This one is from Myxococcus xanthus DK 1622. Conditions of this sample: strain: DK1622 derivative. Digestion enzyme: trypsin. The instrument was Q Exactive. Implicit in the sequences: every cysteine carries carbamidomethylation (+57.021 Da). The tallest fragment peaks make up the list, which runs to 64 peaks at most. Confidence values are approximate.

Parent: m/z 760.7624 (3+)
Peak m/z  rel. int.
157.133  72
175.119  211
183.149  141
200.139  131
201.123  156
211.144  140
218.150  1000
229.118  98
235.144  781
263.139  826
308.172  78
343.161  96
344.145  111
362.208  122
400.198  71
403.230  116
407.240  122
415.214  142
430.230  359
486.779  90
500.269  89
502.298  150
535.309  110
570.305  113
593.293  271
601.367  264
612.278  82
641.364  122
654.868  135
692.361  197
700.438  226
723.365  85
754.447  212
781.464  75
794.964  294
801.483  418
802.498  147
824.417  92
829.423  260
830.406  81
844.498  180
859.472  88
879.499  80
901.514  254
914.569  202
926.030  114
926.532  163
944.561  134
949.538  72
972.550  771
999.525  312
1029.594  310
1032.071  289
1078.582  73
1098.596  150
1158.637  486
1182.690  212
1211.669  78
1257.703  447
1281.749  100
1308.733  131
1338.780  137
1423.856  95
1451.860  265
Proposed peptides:
  ILREEIFAPLVGLHVYPDAK [firm, 99%]
PTMs: none
Elemental formula: C108H170N26O28
Calculated mass: 2279.2678 Da
Mass error: -1.1 ppm
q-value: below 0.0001
Protein: L-glutamate gamma-semialdehyde dehydrogenase (pruA, Q1CZZ5)
Organism: Myxococcus xanthus
Labelled peaks:
183.149 → internal-PL-CO
200.139 → y2-H2O+
201.123 → y2-NH3+
211.144 → internal-PL
218.150 → y2+
308.172 → internal-GLH
400.198 → internal-HVY
407.240 → internal-VGLH
415.214 → y7++
430.230 → y4+
486.779 → b8++
500.269 → y9++
535.309 → b9++
593.293 → y5+
641.364 → b5+
654.868 → y12++
692.361 → y6+
754.447 → b6+
794.964 → b14++
829.423 → y7+
844.498 → b15++
901.514 → b7+
926.030 → b16++
926.532 → b16++ isotope
944.561 → a8+
972.550 → b8+
999.525 → y9+
1032.071 → b18++
1098.596 → y10+
1182.690 → b10+
1211.669 → y11+
1281.749 → b11+
1308.733 → y12+
1338.780 → b12+
1451.860 → b13+
Further peaks fit a co-eluting peptide: VYVEDLTVVVLDR/2 at m/z 760.43, with y1+ 175.119, b2+ 263.139, b3+ 362.208, y3+ 403.230, y4+ 502.298, y5+ 601.367, y6+ 700.438, y7+ 801.483, y8+ 914.569, y9+ 1029.594, y10+ 1158.637, y11+ 1257.703